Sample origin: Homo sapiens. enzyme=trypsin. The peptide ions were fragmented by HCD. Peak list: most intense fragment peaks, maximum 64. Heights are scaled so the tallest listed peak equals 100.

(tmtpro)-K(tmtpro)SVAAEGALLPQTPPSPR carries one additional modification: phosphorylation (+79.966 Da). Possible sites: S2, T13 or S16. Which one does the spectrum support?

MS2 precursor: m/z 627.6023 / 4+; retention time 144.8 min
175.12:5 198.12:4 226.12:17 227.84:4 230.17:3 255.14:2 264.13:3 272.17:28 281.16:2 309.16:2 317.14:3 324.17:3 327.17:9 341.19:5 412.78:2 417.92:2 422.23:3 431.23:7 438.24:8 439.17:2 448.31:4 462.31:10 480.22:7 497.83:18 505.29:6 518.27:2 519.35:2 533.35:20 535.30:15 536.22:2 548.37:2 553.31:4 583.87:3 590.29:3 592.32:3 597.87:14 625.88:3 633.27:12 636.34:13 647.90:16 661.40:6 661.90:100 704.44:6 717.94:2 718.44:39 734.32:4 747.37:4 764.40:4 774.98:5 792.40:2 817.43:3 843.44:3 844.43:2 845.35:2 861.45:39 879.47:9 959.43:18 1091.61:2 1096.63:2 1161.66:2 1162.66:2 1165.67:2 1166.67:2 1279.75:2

Site: S16. Peptide: (tmtpro)-K(tmtpro)SVAAEGALLPQTPPS(ph)PR. The site that agrees with y5^2 at 317.14, y4 at 536.22 and y5 at 633.27 is S16 and not T13. S16 fits b5^2 at 533.35, b8^2 at 661.90 and b9^2 at 718.44; the alternative, S2, fails to.

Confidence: confident
Fragment annotation:
y1 +R	175.12
y2 +P	272.17
y3 +S(ph)	439.17
y4 +P	536.22
y5 +P	633.27
y5^2	317.14
y6 +T	734.32
y8 +PQ	959.43
y8^2	480.22
b2^2 +(tmtpro)-K(tmtpro)S	412.78
b3^2 +V	462.31
b4^2 +A	497.83
b5^2 +A	533.35
b6^2 +E	597.87
b8^2 +GA	661.90
b9^2 +L	718.44
b10^2 +L	774.98
y2-NH3	255.14
y3-H3PO4	341.19
y4-H3PO4	438.24
y5-H3PO4	535.30
y6-H3PO4	636.34
y7-H3PO4	764.40
y7-NH3	845.35
y8-H3PO4	861.45
y8-H3PO4^2	431.23
internal PQ-CO	198.12
internal PQ	226.12
internal PQT-H2O	309.16
internal PQT	327.17